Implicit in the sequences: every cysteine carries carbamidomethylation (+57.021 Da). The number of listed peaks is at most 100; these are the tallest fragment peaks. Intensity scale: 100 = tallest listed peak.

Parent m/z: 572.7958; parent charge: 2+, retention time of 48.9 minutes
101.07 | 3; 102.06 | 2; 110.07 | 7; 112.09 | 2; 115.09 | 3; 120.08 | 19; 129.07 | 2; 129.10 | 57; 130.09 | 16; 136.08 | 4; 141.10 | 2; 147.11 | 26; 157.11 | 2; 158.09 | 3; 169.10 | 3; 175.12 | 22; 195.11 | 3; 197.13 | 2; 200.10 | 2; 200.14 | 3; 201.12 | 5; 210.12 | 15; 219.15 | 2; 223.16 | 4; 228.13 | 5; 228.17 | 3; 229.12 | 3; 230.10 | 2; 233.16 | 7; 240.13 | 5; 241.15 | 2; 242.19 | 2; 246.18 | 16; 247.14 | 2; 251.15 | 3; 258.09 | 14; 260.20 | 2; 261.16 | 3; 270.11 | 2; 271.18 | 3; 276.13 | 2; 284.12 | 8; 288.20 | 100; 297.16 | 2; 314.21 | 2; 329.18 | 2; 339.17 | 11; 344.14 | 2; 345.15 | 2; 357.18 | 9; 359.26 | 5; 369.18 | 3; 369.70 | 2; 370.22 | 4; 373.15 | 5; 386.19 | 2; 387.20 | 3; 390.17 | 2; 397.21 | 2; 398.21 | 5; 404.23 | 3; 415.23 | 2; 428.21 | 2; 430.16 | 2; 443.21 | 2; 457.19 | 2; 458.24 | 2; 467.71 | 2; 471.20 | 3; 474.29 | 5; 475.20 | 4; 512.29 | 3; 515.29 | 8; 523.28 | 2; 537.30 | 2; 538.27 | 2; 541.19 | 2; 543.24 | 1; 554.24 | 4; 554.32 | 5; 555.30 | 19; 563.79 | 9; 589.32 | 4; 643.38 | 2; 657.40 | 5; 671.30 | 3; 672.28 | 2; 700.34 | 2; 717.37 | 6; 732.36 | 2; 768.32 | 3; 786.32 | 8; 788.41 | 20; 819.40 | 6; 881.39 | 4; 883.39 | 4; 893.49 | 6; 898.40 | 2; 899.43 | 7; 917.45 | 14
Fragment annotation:
101.07	imm(Q)
102.06	imm(E)
129.10	y1-H2O
130.09	y1-NH3
147.11	y1
200.14	a2
210.12	b2-H2O
228.13	b2
228.17	y2-H2O
246.18	y2
329.18	a3
339.17	b3-H2O
344.14	int DDL
357.18	b3
359.26	y3
386.19	y7-NH3 2+
428.21	b4
430.16	int AQDD
474.29	y4
523.28	y9 2+
563.79	precursor-H2O 2+
589.32	y5
671.30	b6
700.34	y6-NH3
717.37	y6
768.32	b7-H2O
786.32	b7
788.41	y7
881.39	b8-H2O
917.45	y8
Sequence: (+27.99)-AKEAQDDLVK (fairly high, 90%)
Modified residues: formylation on the N-terminus
Formula: C48H81N13O19
Precursor mass error: -0.1 ppm
Matched intensity: 41%
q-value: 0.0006

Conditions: Sample species: Mus musculus. Recorded for this sample: genotype: wild type; material: kidney; extract: integral membrane fraction (carbonate-extracted); time: adult. Enzyme: trypsin.